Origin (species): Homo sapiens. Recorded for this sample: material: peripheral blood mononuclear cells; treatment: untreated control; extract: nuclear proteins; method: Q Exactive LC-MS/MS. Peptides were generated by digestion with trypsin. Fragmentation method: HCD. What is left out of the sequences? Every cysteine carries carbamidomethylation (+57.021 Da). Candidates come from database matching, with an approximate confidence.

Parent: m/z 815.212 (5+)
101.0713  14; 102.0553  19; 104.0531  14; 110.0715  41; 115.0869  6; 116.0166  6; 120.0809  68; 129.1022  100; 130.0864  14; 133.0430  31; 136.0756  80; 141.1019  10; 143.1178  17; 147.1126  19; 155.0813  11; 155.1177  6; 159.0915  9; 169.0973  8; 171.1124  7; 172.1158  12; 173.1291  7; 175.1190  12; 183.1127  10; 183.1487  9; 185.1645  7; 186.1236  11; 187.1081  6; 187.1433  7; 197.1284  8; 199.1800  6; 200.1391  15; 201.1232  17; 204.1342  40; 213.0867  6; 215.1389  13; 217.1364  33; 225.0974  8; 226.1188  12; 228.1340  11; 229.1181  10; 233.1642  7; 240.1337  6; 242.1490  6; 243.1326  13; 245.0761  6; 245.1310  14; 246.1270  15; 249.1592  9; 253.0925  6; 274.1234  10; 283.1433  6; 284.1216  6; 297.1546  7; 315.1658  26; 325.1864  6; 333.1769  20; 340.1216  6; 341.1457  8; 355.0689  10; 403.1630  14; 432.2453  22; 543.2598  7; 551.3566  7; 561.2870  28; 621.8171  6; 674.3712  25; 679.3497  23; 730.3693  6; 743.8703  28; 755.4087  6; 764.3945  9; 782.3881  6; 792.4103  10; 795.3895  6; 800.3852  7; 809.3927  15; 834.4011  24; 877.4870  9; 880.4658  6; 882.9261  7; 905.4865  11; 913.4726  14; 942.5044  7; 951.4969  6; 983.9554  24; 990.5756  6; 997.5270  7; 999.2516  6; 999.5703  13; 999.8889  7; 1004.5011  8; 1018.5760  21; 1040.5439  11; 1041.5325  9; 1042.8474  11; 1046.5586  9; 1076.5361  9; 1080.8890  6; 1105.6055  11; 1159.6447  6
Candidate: MIIYRDLISHDEMFSDIYKIREIADGLCLEVEGK
How sure: confident
Modified residues: only the fixed ones
Chemical formula: C180H287N45O56S3
Calculated mass: 4071.0155 Da
Protein match: Translationally-controlled tumor protein (TPT1, P13693)
Location: 1-34
Neutral mass: 4071.024 Da
Stretches of unproven order: M1-I2, I3-D6, H10-D11, S15-D16, I17-D25, G26-L27
Peak annotations: 147.1126: y1, 204.1342: y2, 333.1769: y3, 432.2453: y4, 561.2870: y5, 674.3712: y6, 834.4011: y7, 1004.5011: y9, 245.1310: b2, 792.4103: b6, 905.4865: b7, 1018.5760: b8, 1105.6055: b9, 679.3497: b11++, 743.8703: b12++, 809.3927: b13++, 882.9261: b14++, 983.9554: b16++, 129.1022: y1-H2O, 130.0864: y1-NH3, 186.1236: y2-H2O, 187.1081: y2-NH3, 315.1658: y3-H2O, 800.3852: b13-H2O++, 217.1364: a2, 990.5756: a8, 143.1178: GL-CO internal, 171.1124: GL internal, 173.1291: IS-CO internal, 183.1127: IS-H2O internal, 201.1232: IS internal, 215.1389: EI-CO internal, 225.0974: SH internal, 229.1181: DL internal, 243.1326: EI internal, 245.0761: DE internal, 246.1270: LC-CO internal, 253.0925: HD internal, 274.1234: LC internal, 403.1630: CLE internal, 102.0553: immonium E, 104.0531: immonium M, 110.0715: immonium H, 120.0809: immonium F, 133.0430: immonium C(cam), 136.0756: immonium Y